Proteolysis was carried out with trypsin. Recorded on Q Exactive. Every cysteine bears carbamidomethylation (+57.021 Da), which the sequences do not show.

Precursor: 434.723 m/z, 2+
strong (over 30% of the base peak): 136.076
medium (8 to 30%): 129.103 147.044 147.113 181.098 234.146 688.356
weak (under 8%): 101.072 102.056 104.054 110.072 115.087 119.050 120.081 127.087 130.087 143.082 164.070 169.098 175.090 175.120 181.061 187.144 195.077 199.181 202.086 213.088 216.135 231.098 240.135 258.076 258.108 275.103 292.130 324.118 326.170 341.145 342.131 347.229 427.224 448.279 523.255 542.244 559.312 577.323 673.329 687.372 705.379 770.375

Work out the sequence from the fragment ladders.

The precursor ion (m/z 434.723, charge 2+) has a neutral mass of 867.431 Da.

y ions: C-terminus first, starting mass water plus a proton (19.018):
y1 147.113: +128.095 = K
y2 234.146: +87.033 = S
y3 347.229: +113.083 = L/I
y4 448.279: +101.050 = T
y5 577.323: +129.044 = E
y6 705.379: +128.056 = Q
Remainder from the last y ion to MH+: 163.06 = Y

The peptide assignment is YQETLSK, for which the calculated mass is 867.434 Da. Note that the steps do not separate L from I.

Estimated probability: 99%
Ion assignments: {"147.113": "y1", "234.146": "y2", "347.229": "y3", "448.279": "y4", "577.323": "y5", "705.379": "y6", "292.130": "b2", "129.103": "y1-H2O", "130.087": "y1-NH3", "216.135": "y2-H2O", "559.312": "y5-H2O", "687.372": "y6-H2O", "688.356": "y6-NH3", "275.103": "b2-NH3", "213.088": "int ET-H2O", "231.098": "int ET", "258.108": "int QE", "101.072": "immonium Q", "102.056": "immonium E", "136.076": "immonium Y"}